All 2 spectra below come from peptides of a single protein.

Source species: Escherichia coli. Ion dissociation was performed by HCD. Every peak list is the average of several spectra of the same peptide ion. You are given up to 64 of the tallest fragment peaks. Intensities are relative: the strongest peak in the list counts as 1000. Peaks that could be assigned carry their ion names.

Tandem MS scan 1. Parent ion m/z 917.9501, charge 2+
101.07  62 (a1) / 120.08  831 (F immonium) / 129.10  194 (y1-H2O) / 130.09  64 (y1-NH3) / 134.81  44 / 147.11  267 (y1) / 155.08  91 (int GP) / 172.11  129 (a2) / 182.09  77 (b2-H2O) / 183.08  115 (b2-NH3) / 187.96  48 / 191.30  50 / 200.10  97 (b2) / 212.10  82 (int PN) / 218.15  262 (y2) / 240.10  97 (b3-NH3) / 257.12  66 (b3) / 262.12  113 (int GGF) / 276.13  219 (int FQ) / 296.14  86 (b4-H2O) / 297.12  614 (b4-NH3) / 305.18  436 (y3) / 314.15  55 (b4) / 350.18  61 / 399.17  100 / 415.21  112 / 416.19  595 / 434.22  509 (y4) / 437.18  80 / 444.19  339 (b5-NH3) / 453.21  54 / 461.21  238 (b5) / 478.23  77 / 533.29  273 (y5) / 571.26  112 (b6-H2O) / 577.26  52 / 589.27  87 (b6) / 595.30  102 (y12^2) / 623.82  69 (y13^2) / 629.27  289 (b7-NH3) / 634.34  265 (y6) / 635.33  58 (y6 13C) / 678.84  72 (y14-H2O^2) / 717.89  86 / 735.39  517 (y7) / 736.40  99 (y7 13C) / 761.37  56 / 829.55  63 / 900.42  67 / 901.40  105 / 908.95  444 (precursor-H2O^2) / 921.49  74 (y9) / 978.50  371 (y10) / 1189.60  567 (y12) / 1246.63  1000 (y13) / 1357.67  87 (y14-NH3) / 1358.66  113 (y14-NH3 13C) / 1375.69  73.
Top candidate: QAGGFQGPNGSVTTVESAK (almost certain, 99%)

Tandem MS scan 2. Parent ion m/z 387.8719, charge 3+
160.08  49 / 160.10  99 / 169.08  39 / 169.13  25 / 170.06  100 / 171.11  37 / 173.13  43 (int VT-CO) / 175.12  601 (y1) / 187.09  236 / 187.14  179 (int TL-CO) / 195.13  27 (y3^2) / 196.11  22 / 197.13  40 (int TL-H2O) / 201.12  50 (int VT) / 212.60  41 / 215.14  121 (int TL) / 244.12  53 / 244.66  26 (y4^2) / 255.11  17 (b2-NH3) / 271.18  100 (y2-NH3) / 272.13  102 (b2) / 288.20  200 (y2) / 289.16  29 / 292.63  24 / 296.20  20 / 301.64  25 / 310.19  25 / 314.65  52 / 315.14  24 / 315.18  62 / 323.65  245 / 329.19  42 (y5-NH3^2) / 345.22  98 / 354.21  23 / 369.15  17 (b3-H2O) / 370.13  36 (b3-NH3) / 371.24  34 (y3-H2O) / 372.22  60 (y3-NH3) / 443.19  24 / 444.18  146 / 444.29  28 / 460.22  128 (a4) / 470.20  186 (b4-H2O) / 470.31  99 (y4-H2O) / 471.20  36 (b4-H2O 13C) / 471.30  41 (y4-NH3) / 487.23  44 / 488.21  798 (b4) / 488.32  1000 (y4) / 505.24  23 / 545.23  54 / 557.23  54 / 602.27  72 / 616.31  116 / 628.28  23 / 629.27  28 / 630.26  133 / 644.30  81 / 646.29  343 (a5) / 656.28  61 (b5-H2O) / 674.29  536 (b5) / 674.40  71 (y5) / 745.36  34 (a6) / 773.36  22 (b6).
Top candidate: RDDTWVTLR (almost certain, 99%)

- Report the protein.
  Protein YgiW (ygiW, P0ADU5).

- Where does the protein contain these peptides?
  QAGGFQGPNGSVTTVESAK (35-53), RDDTWVTLR (56-64).

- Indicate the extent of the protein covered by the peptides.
  22% (28 of 130 residues).